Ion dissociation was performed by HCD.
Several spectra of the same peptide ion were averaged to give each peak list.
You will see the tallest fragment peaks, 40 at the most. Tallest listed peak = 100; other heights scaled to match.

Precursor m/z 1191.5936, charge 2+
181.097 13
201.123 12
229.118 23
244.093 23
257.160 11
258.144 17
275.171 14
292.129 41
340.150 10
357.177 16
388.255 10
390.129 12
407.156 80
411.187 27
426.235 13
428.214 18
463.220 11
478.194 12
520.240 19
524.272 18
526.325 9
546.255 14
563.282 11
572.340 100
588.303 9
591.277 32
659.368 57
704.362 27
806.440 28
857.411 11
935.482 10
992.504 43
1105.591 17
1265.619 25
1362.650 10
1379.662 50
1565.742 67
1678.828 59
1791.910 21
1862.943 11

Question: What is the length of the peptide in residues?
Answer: 20 residues.

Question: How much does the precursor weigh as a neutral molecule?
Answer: 2381.173 Da, obtained as 2 × (m/z − 1.00728).

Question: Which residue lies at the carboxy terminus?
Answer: K = lysine.

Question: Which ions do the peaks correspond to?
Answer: 275.17 y2+ +QK; 388.26 y3+ +L; 572.34 y5+ +PS; 659.37 y6+ +S; 806.44 y7+ +F; 935.48 y8+ +E; 992.50 y9+ +G; 1105.59 y10+ +L; 1265.62 y11+ +C[+57.0215]; 1379.66 y12+ +N; 1565.74 y13+ +W; 1678.83 y14+ +L; 1791.91 y15+ +I; 1862.94 y16+ +A; 292.13 b2+ +YQ; 407.16 b3+ +D; 520.24 b4+ +L; 591.28 b5+ +A; 704.36 b6+ +I; 257.16 y2-H2O+; 258.14 y2-NH3+; 390.13 b3-NH3+; 563.28 a5+; 201.12 int(SL); 229.12 int(DL); 244.09 int(QD); 357.18 int(QDL); 426.24 int(PSLQ); 428.21 int(QDLA)

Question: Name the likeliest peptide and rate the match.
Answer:
1) YQDLAILWNC[+57.0215]LGEFSPSLQK - 99%

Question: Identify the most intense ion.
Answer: The ion observed at m/z 572.340 is y5+. It represents the last 5 residues (PSLQK), charge 1+.

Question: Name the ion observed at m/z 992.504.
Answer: m/z 992.504 is due to y9+, that is, the last 9 residues (GEFSPSLQK), charge 1+.